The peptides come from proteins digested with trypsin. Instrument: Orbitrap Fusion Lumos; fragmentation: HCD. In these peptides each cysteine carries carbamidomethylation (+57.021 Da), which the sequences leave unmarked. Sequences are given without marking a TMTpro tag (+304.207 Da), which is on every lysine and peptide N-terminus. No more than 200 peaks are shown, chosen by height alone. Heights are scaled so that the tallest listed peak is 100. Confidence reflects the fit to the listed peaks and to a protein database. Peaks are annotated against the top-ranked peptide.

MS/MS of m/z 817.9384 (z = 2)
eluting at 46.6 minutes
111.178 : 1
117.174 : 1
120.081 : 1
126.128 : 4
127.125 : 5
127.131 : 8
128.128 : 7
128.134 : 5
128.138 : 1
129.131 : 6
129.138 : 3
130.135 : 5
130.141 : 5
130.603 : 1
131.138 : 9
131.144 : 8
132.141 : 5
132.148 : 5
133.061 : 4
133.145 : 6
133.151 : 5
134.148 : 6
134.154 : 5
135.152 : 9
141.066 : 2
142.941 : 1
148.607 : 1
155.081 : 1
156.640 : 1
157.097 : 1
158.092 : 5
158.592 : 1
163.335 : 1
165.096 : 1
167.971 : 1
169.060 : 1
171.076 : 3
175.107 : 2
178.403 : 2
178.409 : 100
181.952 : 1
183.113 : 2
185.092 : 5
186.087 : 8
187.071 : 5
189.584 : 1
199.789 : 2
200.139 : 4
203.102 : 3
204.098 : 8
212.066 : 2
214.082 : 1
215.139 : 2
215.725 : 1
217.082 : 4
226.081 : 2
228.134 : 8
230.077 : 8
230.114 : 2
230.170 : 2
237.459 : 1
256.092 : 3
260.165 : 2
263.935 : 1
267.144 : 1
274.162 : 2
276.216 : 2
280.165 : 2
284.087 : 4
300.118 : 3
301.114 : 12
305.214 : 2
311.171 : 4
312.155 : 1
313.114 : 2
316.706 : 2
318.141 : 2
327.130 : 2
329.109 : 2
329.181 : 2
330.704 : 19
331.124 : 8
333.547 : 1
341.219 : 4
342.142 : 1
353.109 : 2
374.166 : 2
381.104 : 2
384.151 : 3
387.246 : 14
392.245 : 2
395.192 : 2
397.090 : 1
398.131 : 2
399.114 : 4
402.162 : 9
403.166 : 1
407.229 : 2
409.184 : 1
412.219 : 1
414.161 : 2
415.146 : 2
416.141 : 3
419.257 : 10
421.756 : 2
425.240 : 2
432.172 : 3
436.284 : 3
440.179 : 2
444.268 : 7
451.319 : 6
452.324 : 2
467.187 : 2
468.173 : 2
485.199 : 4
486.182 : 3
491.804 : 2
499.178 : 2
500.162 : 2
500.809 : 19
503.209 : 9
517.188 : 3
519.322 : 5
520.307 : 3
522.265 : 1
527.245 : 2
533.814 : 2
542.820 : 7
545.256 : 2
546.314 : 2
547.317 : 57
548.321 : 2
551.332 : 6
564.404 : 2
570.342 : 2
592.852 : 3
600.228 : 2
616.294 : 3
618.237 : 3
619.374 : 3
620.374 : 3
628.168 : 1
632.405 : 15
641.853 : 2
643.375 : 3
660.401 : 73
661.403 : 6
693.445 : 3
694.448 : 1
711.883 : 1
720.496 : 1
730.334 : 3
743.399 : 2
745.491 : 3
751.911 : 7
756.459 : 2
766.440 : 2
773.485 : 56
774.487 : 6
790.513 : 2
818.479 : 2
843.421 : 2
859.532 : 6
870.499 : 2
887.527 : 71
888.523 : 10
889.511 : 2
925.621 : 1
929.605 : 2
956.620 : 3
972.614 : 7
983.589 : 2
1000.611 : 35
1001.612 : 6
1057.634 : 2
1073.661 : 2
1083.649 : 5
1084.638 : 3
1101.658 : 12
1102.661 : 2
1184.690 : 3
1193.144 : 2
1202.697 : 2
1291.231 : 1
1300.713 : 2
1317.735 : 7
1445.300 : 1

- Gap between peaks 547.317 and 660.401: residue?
  Subtraction gives 113.084, which matches the residue mass of leucine or isoleucine (L/I) (113.084).

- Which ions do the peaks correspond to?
    204.10 y2
  318.14 y3
  419.26 b1
  547.32 b2
  660.40 b3
  773.49 b4
  887.53 b5
  1000.61 b6
  1101.66 b7
  1202.70 b8
  1317.74 b9
  186.09 y2-H2O
  187.07 y2-NH3
  301.11 y3-NH3
  416.14 y4-NH3
  517.19 y5-NH3
  618.24 y6-NH3
  730.33 y7-H2O
  643.38 b3-NH3
  756.46 b4-NH3
  870.50 b5-NH3
  983.59 b6-NH3
  1083.65 b7-H2O
  1084.64 b7-NH3
  1184.69 b8-H2O
  1300.71 b9-NH3
  519.32 a2
  632.41 a3
  745.49 a4
  859.53 a5
  972.61 a6
  1073.66 a7
  175.11 TT-CO internal
  185.09 TT-H2O internal
  200.14 LN-CO internal
  203.10 TT internal
  215.14 LT internal
  217.08 TD internal
  228.13 LN internal
  230.08 DN internal
  311.17 NLT-H2O internal
  313.11 TDN-H2O internal
  329.18 NLT internal
  331.12 TDN internal
  341.22 ILN internal
  402.16 TDNA internal
  432.17 TTDN internal
  305.21 tag ion
  126.13 reporter ion
  127.13 reporter ion
  127.13 reporter ion
  128.13 reporter ion
  128.13 reporter ion
  128.14 reporter ion
  129.13 reporter ion
  129.14 reporter ion
  130.14 reporter ion
  130.14 reporter ion
  131.14 reporter ion
  131.14 reporter ion
  132.14 reporter ion
  132.15 reporter ion
  133.15 reporter ion
  133.15 reporter ion
  134.15 reporter ion
  134.15 reporter ion
  135.15 reporter ion
  403.17 TDNA internal 13C
  548.32 b2 13C
  661.40 b3 13C
  774.49 b4 13C
  888.52 b5 13C
  1001.61 b6 13C
  1102.66 b7 13C

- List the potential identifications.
  NQILNLTTDNAN
Estimated confidence: near certain

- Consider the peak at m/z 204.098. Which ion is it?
  The ion at m/z 204.098 is y2, corresponding to the last 2 residues (AN), charge 1+.